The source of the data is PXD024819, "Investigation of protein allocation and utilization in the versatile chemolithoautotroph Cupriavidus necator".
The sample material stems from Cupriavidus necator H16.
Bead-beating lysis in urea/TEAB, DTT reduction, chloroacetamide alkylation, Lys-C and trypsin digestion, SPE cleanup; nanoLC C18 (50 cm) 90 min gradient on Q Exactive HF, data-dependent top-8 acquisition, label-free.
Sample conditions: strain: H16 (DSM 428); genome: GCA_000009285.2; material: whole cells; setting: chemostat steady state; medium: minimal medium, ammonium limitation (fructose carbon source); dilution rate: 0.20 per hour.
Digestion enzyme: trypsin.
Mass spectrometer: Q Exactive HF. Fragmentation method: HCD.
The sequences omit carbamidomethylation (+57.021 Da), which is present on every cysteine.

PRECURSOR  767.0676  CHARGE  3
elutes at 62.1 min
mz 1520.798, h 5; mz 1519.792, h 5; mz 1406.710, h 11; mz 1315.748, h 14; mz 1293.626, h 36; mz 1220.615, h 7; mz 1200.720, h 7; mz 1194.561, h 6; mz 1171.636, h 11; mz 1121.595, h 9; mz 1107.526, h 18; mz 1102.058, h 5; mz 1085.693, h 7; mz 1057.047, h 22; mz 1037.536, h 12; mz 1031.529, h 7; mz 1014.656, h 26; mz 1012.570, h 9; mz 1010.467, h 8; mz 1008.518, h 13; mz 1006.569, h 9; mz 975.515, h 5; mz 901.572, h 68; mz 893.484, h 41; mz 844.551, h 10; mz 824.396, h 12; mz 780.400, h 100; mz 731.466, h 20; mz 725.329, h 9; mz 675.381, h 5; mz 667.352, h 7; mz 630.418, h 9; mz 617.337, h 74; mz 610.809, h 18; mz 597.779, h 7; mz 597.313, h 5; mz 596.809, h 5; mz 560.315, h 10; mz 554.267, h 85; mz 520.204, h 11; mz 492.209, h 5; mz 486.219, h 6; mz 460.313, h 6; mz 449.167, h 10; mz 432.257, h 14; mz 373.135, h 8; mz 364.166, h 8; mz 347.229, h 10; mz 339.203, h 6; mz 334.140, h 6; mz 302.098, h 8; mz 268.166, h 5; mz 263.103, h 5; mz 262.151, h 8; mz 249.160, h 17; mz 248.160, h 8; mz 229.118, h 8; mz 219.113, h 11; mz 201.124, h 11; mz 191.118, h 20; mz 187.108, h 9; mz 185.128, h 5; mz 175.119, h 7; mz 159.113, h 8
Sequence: VSPPFREAFFDILYGQGISR
Confidence in the match: 99%
Lower-ranked matches: none
Modified residues: none
Chemical formula: C108H159N27O29
Theoretical neutral mass: 2298.1797 Da
Precursor error: +0.6 ppm
Backbone bonds with an ion: 12 of 19
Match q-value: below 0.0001
From protein: Protein RecA (recA, Q0KE78)
Location: 260-279
Observed mass: 2298.181 Da
Order taken from the database: V1-S2, P4-F9, G17-I18
What each peak is:
mz,ion
175.119,y1 +R
262.151,y2 +S
432.257,y4 +GI
560.315,y5 +Q
617.337,y6 +G
780.400,y7 +Y
893.484,y8 +L
1006.569,y9 +I
1121.595,y10 +D
1008.518,y17²⁺
1057.047,y18²⁺ +P
187.108,b2 +VS
1031.529,b9
1293.626,b11 +FD
1406.710,b12 +I
1519.792,b13 +L
667.352,b6-NH3
159.113,a2
191.118,internal-AF-CO
201.124,internal-IS
219.113,internal-AF
229.118,internal-DI
263.103,internal-FD
1520.798,b13 M+1